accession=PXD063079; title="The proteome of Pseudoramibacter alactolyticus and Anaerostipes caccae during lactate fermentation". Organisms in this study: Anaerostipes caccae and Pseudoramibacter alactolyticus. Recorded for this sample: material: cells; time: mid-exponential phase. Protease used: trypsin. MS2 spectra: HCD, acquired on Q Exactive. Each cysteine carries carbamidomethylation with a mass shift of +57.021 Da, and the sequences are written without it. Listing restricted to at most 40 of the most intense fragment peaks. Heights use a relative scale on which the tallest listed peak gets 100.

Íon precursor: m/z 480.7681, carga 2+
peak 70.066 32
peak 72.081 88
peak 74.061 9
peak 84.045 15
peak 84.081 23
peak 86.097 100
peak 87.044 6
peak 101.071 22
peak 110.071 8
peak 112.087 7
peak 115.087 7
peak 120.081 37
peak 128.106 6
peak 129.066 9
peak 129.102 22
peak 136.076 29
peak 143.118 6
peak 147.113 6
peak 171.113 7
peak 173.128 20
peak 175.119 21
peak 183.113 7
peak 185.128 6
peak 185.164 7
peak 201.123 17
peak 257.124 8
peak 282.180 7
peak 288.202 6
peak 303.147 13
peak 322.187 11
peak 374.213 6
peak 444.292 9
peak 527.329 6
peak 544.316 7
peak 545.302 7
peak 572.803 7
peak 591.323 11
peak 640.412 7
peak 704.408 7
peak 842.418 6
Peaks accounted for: 175.119 -> y1; 288.202 -> y2; 444.292 -> y4; 591.323 -> y5; 704.408 -> y6; 129.066 -> b2; 257.124 -> b3; 527.329 -> y5-CH4SO; 640.412 -> y6-CH4SO; 101.071 -> a2; 72.081 -> imm. V; 84.045 -> imm. Q-NH3; 86.097 -> imm. L/I; 112.087 -> imm. R-NH3
Peptide call: AGQLM(ox)GVLR
Posterior probability: 0.99
Modified residues: oxidation on M5
Elemental formula: C40H73N13O12S
Error: -0.6 ppm
Explained intensity: 50%
Cleavages seen: 6 of 8
Organism: Anaerostipes caccae